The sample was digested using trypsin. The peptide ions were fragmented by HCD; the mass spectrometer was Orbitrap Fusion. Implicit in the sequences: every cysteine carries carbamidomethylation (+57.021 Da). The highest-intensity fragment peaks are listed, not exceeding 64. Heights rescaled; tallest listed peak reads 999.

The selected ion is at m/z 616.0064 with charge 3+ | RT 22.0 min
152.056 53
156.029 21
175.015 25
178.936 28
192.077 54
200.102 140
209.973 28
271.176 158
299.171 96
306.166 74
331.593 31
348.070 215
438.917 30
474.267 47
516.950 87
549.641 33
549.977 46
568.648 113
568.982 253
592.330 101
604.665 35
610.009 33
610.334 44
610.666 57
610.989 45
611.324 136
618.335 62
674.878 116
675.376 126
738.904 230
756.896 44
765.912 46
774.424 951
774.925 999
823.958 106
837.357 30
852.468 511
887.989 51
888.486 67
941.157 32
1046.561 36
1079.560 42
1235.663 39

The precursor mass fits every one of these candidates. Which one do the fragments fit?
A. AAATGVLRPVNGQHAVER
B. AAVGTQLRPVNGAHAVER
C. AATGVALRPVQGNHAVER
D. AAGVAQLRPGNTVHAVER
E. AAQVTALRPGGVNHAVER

The answer is D.

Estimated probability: 99%
Fragment annotation: 474.267: y4; 611.324: y5; 306.166: y5^2; 1079.560: y10; 674.878: y12^2; 738.904: y13^2; 774.424: y14^2; 823.958: y15^2; 549.641: y15^3; 852.468: y16^2; 568.648: y16^3; 887.989: y17^2; 592.330: y17^3; 200.102: b3; 299.171: b4; 765.912: y14-17^2; 271.176: a4; 610.334: parent-17^3; 549.977: y15^3 13C; 610.666: parent-17^3 13C; 675.376: y12^2 13C; 774.925: y14^2 13C; 888.486: y17^2 13C